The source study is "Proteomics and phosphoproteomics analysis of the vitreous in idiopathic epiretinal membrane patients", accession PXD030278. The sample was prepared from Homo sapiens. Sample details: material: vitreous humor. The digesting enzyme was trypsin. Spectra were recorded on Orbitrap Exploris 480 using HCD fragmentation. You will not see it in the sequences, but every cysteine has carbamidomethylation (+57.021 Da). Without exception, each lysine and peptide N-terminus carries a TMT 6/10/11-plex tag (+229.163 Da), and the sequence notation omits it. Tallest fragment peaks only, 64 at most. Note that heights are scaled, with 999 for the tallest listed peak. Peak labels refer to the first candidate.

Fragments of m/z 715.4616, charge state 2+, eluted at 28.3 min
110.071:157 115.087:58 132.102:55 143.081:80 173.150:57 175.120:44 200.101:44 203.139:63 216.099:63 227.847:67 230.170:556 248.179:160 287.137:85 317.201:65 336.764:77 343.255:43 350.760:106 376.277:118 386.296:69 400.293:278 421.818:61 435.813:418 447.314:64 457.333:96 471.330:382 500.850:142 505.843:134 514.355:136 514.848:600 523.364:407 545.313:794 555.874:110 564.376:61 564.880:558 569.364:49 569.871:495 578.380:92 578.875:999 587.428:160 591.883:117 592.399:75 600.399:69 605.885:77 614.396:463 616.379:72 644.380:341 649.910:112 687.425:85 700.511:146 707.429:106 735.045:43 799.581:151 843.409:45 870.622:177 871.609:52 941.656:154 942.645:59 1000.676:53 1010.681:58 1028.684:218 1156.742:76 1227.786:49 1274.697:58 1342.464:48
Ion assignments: 132.102 y1+ | 203.139 y2+ | 587.428 b1+ | 700.511 b2+ | 799.581 b3+ | 870.622 b4+ | 941.656 b5+ | 471.330 b5++ | 1028.684 b6+ | 514.848 b6++ | 1156.742 b7+ | 578.875 b7++ | 1227.786 b8+ | 614.396 b8++ | 649.910 b9++ | 1010.681 b6-H2O+ | 505.843 b6-H2O++ | 569.871 b7-H2O++ | 605.885 b8-NH3++ | 115.087 int(AA-CO) | 143.081 int(AA) | 200.101 int(QA) | 216.099 int(SQ) | 287.137 int(ASQ) | 230.170 tag ion
Best hit: KLVAASQAAL (confidence 99%)
Mass error: +1.2 ppm; Explained intensity: 50%; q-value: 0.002; Taxon: Homo sapiens; Stretches of unproven order: none